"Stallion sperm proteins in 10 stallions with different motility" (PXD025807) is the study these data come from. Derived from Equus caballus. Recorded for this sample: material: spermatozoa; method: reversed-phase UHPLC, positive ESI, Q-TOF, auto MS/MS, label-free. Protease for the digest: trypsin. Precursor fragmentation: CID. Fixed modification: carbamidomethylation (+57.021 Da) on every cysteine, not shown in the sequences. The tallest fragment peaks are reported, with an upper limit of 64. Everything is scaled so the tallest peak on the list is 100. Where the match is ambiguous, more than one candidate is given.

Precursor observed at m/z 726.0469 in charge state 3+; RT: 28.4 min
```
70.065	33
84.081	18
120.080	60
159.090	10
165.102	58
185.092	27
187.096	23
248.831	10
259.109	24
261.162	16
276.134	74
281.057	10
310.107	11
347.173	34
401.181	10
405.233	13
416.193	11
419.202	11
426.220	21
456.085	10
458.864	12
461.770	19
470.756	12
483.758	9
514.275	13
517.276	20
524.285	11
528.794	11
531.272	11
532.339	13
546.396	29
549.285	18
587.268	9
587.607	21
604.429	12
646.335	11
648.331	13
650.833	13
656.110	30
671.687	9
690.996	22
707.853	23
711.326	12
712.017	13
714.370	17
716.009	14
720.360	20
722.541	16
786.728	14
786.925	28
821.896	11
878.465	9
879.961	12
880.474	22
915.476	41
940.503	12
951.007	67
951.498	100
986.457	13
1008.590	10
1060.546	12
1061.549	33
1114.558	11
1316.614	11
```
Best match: FQAAVSEELQELSNDVLRK
Confidence: very likely
Alternatives: -
Theoretical neutral mass: 2175.1172 Da
Intensity explained: 32%
Bonds covered: 5 of 18
From protein: F-actin-capping protein subunit alpha (LOC111773936, A0A3Q2HB92)
Location: 235-253
Protein's organism: Equus caballus
Order not shown by the fragments: F1-Q2, E7-K19
Peak assignments: 84.081 imm K-NH3, 120.080 imm F, 259.109 b2-NH3+, 276.134 b2+, 347.173 b3+, 401.181 b4-NH3+, 517.276 b5+, 528.794 y9-NH3++, 720.360 prec-NH3+++, 786.925 y13++, 879.961 y15++, 915.476 y16++, 951.007 y17++